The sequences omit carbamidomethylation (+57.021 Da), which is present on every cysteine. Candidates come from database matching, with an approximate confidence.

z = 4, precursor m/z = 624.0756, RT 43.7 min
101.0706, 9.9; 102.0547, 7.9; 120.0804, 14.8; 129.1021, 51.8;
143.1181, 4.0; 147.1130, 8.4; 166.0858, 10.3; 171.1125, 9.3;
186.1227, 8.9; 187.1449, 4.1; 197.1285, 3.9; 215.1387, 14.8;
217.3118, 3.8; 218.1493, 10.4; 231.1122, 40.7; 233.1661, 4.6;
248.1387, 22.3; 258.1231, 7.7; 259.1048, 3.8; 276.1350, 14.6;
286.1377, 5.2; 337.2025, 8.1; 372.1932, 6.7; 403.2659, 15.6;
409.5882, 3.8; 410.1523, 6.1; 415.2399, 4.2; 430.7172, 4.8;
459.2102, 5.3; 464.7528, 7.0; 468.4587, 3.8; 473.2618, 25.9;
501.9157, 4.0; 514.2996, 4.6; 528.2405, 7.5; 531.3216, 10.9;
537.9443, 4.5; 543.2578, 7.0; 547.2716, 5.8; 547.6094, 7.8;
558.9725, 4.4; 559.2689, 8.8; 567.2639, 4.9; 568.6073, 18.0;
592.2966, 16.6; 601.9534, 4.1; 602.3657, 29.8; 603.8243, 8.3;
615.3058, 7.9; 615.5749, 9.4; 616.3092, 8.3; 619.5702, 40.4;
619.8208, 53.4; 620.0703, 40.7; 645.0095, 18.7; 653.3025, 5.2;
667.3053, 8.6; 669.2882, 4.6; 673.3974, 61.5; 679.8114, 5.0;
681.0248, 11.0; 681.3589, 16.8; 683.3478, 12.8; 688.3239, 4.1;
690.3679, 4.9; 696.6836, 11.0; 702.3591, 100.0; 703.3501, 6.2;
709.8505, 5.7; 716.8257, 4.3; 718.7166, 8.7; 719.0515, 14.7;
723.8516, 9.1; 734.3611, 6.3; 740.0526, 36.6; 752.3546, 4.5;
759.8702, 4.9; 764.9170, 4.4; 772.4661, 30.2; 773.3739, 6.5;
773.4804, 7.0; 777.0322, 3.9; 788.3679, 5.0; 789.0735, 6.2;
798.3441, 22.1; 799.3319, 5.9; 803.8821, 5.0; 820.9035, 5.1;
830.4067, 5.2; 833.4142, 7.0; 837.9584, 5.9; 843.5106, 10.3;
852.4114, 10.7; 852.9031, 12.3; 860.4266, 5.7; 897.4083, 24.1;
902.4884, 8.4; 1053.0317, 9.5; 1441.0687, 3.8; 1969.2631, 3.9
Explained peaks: 101.0706 a1 | 102.0547 imm E | 120.0804 imm F | 129.1021 y1-H2O | 143.1181 int. LG-CO | 147.1130 y1 | 171.1125 int. LG | 186.1227 int. GK | 218.1493 y2 | 248.1387 a2 | 258.1231 b2-H2O | 259.1048 b2-NH3 | 276.1350 b2 | 286.1377 int. LGD | 337.2025 y7++ | 372.1932 b3-NH3 | 403.2659 y4 | 459.2102 int. EETV | 514.2996 y5-NH3 | 531.3216 y5 | 543.2578 b5-H2O | 602.3657 y6 | 619.5702 prec-H2O++++ | 619.8208 prec-NH3++++ | 620.0703 prec-NH3++++ M+1 | 645.0095 y18+++ | 673.3974 y7 | 683.3478 y19+++ | 702.3591 y20+++ | 740.0526 y21+++ | 772.4661 y8 | 789.0735 y22+++ | 837.9584 y16++ | 843.5106 y9 | 852.4114 b15-H2O++ | 852.9031 b15-NH3++ | 902.4884 y17++ | 1053.0317 y20++
Peptide matches: {"QFLGDEETVRKAM[Oxidation]EAVAAQGKAK": "very strong"}
Formula: C106H177N31O36S; Monoisotopic mass: 2492.2693 Da; Explained intensity: 59%; Bond coverage: 15 of 22; Order taken from the database: T8-E14, G20-K21

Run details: The analysed material came from Homo sapiens. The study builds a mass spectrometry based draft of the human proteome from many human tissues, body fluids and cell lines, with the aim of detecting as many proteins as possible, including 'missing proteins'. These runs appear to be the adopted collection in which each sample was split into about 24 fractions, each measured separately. The data were collected using HCD fragmentation.